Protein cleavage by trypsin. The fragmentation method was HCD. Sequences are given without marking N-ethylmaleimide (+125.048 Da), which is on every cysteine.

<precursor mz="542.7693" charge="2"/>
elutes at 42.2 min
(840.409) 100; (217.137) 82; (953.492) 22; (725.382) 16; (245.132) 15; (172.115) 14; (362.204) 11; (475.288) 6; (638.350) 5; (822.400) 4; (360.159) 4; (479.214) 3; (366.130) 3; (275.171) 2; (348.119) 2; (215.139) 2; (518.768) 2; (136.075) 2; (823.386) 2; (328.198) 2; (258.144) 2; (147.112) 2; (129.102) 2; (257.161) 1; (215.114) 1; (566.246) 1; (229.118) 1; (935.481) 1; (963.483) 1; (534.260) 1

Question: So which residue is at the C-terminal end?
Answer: K, that is, lysine.

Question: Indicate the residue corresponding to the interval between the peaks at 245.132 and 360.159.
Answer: The distance between the peaks is 115.027, which fits the residue mass of aspartate (D), 115.027.

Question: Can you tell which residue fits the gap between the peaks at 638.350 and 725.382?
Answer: gap=87.032; residue=serine (S); residue mass=87.032

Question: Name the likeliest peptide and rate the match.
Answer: MIDSYLSQK, 99%

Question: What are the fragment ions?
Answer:
mz,ion
129.102,y1-H2O
136.075,Imm-Y
147.112,y1
217.137,a2
229.118,internal ID
245.132,b2
257.161,y2-H2O
258.144,y2-NH3
275.171,y2
348.119,internal DSY-H2O
360.159,b3
362.204,y3
366.130,internal DSY
475.288,y4
479.214,internal IDSY
534.260,parent-NH3++
638.350,y5
725.382,y6
822.400,y7-H2O
823.386,y7-NH3
840.409,y7
935.481,y8-H2O
953.492,y8

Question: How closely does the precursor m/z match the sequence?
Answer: The deviation from the calculated m/z of 542.7708 is -2.8 ppm.

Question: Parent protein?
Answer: Thymidylate kinase (Rt10032_c08g3567, A0A511KGQ9, Rhodotorula toruloides), residues 59 to 67; number of other genes with the same peptide: 2.

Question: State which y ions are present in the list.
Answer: y1, y2, y3, y4, y5, y6, y7 and y8.

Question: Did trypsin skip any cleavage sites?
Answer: It has none.